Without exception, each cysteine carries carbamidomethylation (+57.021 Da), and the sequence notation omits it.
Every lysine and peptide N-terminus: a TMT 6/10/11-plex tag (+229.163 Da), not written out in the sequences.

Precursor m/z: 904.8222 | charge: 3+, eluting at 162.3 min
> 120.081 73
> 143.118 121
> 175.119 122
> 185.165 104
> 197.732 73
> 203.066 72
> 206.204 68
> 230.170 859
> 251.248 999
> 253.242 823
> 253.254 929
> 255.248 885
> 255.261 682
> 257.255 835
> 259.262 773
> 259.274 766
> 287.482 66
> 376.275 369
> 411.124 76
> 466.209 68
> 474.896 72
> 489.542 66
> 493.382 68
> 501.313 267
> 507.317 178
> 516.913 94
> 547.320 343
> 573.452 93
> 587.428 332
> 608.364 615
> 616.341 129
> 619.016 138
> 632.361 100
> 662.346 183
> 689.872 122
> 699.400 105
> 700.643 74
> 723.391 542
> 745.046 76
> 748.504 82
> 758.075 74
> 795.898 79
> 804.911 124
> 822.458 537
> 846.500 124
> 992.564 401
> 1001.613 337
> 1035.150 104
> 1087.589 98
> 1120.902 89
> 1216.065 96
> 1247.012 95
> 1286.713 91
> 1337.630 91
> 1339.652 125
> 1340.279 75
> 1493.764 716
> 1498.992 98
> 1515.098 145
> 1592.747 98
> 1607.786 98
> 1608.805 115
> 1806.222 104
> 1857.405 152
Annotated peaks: cleaved tag 230.17 | b8 1493.76 | y3 608.36 | y4 723.39 | y5 822.46 | y7 992.56 | y1 376.28 | b4 1001.61 | b1 587.43 | b4++ 501.31 | y2 507.32 | b7++ 689.87 | b6++ 632.36 | b9-NH3++ 795.90 | immonium F 120.08
Call: KIWDFDDDNIGIVDTMK
Certainty: 0.99
Molecular formula: C114[13C]12H197N24[15N]3O36S | Theoretical neutral mass: 2711.4449 Da | Mass error: -0.0 ppm | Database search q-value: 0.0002 | Organism: Mytilus galloprovincialis | Observed mass: 2711.445 Da

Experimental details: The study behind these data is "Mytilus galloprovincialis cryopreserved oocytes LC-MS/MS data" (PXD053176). Species: Mytilus galloprovincialis. Sample details: material: oocytes; multiplexed conditions: seawater control, DMSO 1.5 M, ethylene glycol 1.5 M, each cryoprotectant with flash freezing or monitored slow freezing; fraction: 6. The protease here was trypsin. The instrument used was LTQ Orbitrap Elite.